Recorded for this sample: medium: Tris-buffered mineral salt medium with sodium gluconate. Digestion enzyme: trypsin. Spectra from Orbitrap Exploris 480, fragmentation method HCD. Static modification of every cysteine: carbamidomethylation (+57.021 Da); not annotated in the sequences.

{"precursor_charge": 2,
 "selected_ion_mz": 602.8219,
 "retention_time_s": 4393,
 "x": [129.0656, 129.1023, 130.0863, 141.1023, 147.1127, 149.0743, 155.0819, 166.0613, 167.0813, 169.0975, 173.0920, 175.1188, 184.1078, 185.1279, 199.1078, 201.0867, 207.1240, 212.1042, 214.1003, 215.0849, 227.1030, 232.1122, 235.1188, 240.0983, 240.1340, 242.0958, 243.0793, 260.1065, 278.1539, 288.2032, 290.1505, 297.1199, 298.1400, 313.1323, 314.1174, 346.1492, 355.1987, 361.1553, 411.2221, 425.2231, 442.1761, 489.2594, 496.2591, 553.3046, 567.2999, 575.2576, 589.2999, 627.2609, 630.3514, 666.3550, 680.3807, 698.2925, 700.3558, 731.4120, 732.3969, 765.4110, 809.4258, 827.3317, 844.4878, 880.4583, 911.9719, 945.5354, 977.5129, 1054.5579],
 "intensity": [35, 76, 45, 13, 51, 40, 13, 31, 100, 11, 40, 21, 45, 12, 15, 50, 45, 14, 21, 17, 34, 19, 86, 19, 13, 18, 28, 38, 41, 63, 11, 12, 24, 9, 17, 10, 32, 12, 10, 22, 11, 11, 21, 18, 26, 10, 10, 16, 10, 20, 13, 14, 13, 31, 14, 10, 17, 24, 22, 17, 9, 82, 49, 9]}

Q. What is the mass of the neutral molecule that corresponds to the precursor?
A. 1203.629 Da; that is (m/z − 1.00728) times 2.

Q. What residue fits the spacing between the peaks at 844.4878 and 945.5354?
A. The match is threonine (T): gap 101.0476, residue mass 101.0477.

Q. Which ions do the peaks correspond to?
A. 175.12: y(1) +R, 288.20: y(2) +L, 630.35: y(5) +NID, 844.49: y(7) +LT, 945.54: y(8) +T, 260.11: b(2) +MQ, 361.16: b(3) +T, 242.10: b(2)-H2O, 243.08: b(2)-NH3, 232.11: a(2)

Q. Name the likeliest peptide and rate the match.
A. MQTLTNIDLR
Match probability: 99%
Probably mixed in: QMAEQGAEPHPEKPAELAAFMK (4+), giving 147.11: y(1), 278.15: y(2), 425.22: y(3), 496.26: y(4), 567.30: y(5), 680.38: y(6), 809.43: y(7), 880.46: y(8), 977.51: y(9)